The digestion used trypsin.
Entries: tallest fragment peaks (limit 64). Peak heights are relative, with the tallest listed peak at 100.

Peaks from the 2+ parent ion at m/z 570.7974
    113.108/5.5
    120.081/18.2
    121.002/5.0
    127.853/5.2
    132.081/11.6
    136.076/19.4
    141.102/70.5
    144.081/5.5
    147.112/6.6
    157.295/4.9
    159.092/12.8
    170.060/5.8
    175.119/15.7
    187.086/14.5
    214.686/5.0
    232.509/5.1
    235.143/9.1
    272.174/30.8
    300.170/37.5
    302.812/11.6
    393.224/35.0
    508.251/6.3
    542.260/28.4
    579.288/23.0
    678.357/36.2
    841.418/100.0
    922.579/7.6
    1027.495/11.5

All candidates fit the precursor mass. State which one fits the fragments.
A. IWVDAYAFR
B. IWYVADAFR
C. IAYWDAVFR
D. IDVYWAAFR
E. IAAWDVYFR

IWYVADAFR (B). b and y ion matches: 5 for A, 8 for B, 2 for C, 3 for D and 2 for E.

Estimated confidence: secure, 99%
What each peak is: 175.12: y1, 393.22: y3, 508.25: y4, 579.29: y5, 678.36: y6, 841.42: y7, 1027.50: y8, 300.17: b2, 272.17: a2, 120.08: F immonium, 136.08: Y immonium, 159.09: W immonium